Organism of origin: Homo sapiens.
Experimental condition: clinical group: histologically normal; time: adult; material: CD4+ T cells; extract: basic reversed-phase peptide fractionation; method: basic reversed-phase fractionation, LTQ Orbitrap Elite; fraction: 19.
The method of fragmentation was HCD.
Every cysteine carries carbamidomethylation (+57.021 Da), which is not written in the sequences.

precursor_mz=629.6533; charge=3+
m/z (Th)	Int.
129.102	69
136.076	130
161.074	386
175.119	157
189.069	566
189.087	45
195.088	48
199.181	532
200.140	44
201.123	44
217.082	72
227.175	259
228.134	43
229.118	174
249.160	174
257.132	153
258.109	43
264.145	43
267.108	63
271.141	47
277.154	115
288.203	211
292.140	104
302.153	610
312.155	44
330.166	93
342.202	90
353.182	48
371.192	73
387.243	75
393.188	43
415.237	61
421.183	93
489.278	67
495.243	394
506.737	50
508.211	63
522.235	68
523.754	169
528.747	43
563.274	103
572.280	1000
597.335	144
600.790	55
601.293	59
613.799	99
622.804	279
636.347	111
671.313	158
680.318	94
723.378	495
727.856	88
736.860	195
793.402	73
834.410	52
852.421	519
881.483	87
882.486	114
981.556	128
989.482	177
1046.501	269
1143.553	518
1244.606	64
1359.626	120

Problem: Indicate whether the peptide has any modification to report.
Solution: No, there is none to report.

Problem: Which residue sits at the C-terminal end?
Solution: The residue is arginine (R).

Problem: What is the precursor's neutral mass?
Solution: Using (m/z − 1.00728) × 3, the mass is 1885.938 Da.

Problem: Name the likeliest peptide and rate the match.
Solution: {"GMLIIDTPGHESFSNLR": "99%"}

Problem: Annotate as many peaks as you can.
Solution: 161.074: a(2) | 175.119: y(1) | 189.069: b(2) | 189.087: internal DT-CO | 195.088: internal GH | 199.181: internal LI-CO | 200.140: internal NL-CO | 201.123: internal ID-CO | 217.082: internal DT | 227.175: internal LI | 228.134: internal NL | 229.118: internal ID | 267.108: internal HE | 288.203: y(2) | 292.140: internal PGH | 302.153: b(3) | 312.155: internal IDT-H2O | 330.166: internal IDT | 342.202: internal IID | 387.243: a(4) | 393.188: internal TPGH | 415.237: b(4) | 421.183: internal PGHE | 489.278: y(4) | 495.243: y(8)²⁺ | 508.211: internal PGHES | 523.754: y(9)²⁺ | 563.274: y(10)-H2O²⁺ | 572.280: y(10)²⁺ | 613.799: y(11)-H2O²⁺ | 622.804: y(11)²⁺ | 636.347: y(5) | 671.313: y(12)-H2O²⁺ | 680.318: y(12)²⁺ | 723.378: y(6) | 727.856: y(13)-H2O²⁺ | 736.860: y(13)²⁺ | 793.402: y(14)²⁺ | 834.410: y(7)-H2O | 852.421: y(7) | 989.482: y(8) | 1046.501: y(9) | 1143.553: y(10) | 1244.606: y(11) | 1359.626: y(12)

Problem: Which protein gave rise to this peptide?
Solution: Eukaryotic translation initiation factor 5B (EIF5B, O60841), residues 697 to 713.

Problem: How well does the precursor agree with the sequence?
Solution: m/z calculated: 629.6525. Resulting error: +1.3 ppm.